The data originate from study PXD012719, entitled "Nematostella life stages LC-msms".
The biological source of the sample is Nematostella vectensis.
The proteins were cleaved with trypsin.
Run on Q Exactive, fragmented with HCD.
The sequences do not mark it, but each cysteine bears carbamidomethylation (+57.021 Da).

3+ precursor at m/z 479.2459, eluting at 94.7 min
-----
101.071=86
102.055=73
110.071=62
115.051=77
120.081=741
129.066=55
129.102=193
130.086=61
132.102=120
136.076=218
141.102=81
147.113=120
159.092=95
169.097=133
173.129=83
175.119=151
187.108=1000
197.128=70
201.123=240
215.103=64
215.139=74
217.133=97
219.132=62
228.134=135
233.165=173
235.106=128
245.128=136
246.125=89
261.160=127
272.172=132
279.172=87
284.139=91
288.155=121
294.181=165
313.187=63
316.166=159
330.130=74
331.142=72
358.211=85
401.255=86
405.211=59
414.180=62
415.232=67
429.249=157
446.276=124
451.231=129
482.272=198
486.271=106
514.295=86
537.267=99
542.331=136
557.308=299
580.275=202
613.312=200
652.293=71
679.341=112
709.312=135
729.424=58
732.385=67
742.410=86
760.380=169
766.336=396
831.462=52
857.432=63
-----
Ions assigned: {"y1 +K": 147.11, "y2 +F": 294.18, "y4 +NE": 537.27, "y5 +D": 652.29, "y6 +G": 709.31, "y7 +G": 766.34, "b2 +AP": 169.10, "b3 +F": 316.17, "b4 +L": 429.25, "b5 +Q": 557.31, "y1-H2O": 129.10, "y1-NH3": 130.09, "y3-H2O": 405.21, "a2": 141.10, "a4": 401.26, "internal-IGG": 228.13, "internal-PFL": 358.21, "internal-PFLQ": 486.27, "imm(Q)": 101.07, "imm(E)": 102.06, "imm(F)": 120.08}
Candidates, best first:
  APFLQIGGDNEFK (high, 99%)
Modified residues: none
Formula: C66H98N16O20
Explained intensity: 38%
Bonds covered: 10 of 12
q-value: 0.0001
Source protein: NodB homology domain-containing protein (NEMVEDRAFT_v1g140878, A7T0W4)
Position in protein: 140-152
Taxon: Nematostella vectensis